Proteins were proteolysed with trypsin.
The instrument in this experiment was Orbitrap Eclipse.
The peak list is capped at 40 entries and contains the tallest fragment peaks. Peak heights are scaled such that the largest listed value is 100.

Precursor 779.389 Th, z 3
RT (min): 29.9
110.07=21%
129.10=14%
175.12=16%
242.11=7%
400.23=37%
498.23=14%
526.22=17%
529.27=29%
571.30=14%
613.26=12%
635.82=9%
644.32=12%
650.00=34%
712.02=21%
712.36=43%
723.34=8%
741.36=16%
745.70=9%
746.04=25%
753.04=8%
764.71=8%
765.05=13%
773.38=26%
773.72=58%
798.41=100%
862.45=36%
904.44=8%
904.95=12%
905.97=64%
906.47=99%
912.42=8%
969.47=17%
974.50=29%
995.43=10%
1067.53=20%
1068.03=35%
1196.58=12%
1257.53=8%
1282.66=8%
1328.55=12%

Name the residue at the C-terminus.
Residue: arginine (R).

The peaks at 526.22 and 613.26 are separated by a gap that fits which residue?
It works out to 87.04, which fits serine (S) (residue mass 87.03).

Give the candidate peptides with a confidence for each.
TTGEHSKPVEELVERDEPQR
Probability correct: 99%

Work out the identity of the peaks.
Imm-H (110.07), y1 (175.12), b3-H2O (242.11), y3 (400.23), a5 (498.23), b5 (526.22), y4 (529.27), y9²⁺ (571.30), b6 (613.26), y10²⁺ (635.82), y18³⁺ (712.02), y18³⁺ isotope (712.36), b7-H2O (723.34), b7 (741.36), y19³⁺ (745.70), parent-H2O³⁺ (773.38), parent-NH3³⁺ (773.72), y13²⁺ (798.41), y14²⁺ (862.45), b16²⁺ (904.44), y15²⁺ (905.97), y15²⁺ isotope (906.47), y7-NH3 (912.42), y16²⁺ (974.50), y18²⁺ (1067.53), y18²⁺ isotope (1068.03)